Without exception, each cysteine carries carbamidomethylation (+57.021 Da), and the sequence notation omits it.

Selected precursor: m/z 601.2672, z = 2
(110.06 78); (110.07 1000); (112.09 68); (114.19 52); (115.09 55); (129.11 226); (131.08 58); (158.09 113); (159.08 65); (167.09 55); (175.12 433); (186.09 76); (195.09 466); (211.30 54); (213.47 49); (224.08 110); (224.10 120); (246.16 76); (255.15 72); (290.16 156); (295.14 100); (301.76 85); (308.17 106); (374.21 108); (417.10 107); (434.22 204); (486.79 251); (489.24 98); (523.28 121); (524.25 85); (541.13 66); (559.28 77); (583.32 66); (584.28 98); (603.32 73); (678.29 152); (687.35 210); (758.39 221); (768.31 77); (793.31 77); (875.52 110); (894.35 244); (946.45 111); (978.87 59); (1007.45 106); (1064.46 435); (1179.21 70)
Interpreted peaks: {"110.07": "Imm-H", "112.09": "Imm-R-NH3", "158.09": "y1-NH3", "167.09": "a2", "175.12": "y1", "195.09": "b2", "290.16": "b3-H2O", "308.17": "b3", "434.22": "y3", "524.25": "b5", "678.29": "y5", "768.31": "b7", "793.31": "y6", "894.35": "y7", "1007.45": "y8", "1064.46": "y9"}
Candidate sequences:
1. HGITDEDMQR [confident, 99%]
Mods: none
Calculated mass: 1200.5193 Da
Precursor mass error: +0.4 ppm
Intensity explained: 55%
Observed mass: 1200.520 Da

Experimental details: Sample origin: Homo sapiens. Digestion enzyme: trypsin. The peptide ions were fragmented by HCD; the mass spectrometer was Q Exactive HF.